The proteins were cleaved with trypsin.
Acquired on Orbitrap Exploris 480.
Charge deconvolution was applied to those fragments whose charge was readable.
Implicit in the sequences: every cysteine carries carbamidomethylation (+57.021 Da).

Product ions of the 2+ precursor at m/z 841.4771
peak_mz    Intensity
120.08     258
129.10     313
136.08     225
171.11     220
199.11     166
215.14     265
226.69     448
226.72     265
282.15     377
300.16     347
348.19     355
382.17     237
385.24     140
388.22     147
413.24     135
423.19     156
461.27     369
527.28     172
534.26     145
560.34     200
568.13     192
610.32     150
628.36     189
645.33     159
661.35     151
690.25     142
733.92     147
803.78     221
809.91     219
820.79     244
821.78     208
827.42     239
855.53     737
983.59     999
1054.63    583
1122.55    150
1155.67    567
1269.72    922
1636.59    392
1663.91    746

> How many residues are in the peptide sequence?
Length: 17 residues.

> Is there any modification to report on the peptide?
No reportable modification.

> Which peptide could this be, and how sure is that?
PTTLNTAGAPVVVISNK (0.99)

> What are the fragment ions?
* 129.10 = y1-H2O
* 171.11 = a2
* 199.11 = b2
* 215.14 = TL internal
* 282.15 = b3-H2O
* 300.16 = b3
* 348.19 = y3
* 413.24 = b4
* 461.27 = y4
* 527.28 = b5
* 560.34 = y5
* 610.32 = b6-H2O
* 733.92 = y15-NH3(2+)
* 827.42 = b9
* 855.53 = y8
* 983.59 = y10
* 1054.63 = y11
* 1155.67 = y12
* 1269.72 = y13

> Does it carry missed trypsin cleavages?
No site was missed.

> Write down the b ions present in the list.
b2, b3, b4, b5 and b9.